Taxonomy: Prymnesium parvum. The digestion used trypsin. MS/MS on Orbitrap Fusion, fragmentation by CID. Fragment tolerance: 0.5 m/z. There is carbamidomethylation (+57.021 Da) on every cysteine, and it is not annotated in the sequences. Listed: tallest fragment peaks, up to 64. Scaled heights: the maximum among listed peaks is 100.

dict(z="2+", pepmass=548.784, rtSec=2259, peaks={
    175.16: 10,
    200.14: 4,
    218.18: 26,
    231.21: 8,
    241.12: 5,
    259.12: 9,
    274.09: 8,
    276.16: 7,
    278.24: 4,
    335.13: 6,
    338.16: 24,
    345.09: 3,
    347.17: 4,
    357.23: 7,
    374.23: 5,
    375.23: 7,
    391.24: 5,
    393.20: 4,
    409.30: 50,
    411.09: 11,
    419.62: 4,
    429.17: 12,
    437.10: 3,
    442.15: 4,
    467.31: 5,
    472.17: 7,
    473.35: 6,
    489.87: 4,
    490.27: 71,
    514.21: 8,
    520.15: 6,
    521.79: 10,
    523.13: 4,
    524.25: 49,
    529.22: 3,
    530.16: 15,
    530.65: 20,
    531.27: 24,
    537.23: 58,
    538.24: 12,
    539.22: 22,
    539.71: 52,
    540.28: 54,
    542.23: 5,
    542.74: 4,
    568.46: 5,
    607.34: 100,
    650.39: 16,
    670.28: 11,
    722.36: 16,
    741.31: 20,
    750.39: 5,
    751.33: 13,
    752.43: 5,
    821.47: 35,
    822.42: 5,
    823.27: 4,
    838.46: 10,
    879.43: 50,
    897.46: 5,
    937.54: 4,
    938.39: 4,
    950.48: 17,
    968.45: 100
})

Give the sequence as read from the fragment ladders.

The precursor has m/z 548.784 and charge 2+, which gives a neutral mass of 1095.553 Da.

y series, reading in from the C-terminus, initial value water plus a proton (19.018):
y2 218.18: +199.16 = a gap consistent with A + K/Q
y 607.34: +389.16 = a gap of unknown composition
y 722.36: +115.02 = D
y 821.47: +99.11 = V
y 968.45: +146.98 = F
The gap from the last y ion to the whole peptide (MH+) is 128.11, which corresponds to K/Q

b series (read from the N-terminus; start 1.007, a proton):
b2 276.16: +275.15 = a gap consistent with C(+57.02) + D, or F + K/Q, or K/Q + M(+15.99)
b3 375.23: +99.07 = V
b4 490.27: +115.04 = D
b6 750.39: +260.12 = a gap consistent with E + M, or F + L/I, or L/I + M(+15.99), or P + Y
b7 879.43: +129.04 = E
b8 950.48: +71.05 = A
Interval from the last b ion to the full peptide (MH+ less H2O): 128.07 = K/Q

Together the steps give (K/Q)FVD{260.12}EA(K/Q), with each open stretch written as its mass.

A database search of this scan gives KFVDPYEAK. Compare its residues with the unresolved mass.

260.12 = PY (calculated 260.116)
Total: 1095.560 Da calculated, 1095.553 Da from the precursor.

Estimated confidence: 99%
Fragment assignments: 607.34 [y5]; 968.45 [y8]; 490.27 [b4]; 539.71 [parent-18^2]; 879.43 [b7]; 821.47 [y7]; 218.18 [y2]; 950.48 [b8]; 722.36 [y6]; 259.12 [b2-17]; 276.16 [b2]; 375.23 [b3]; 357.23 [b3-18]; 750.39 [b6]; 822.42 [y7 13C]; 200.14 [y2-18]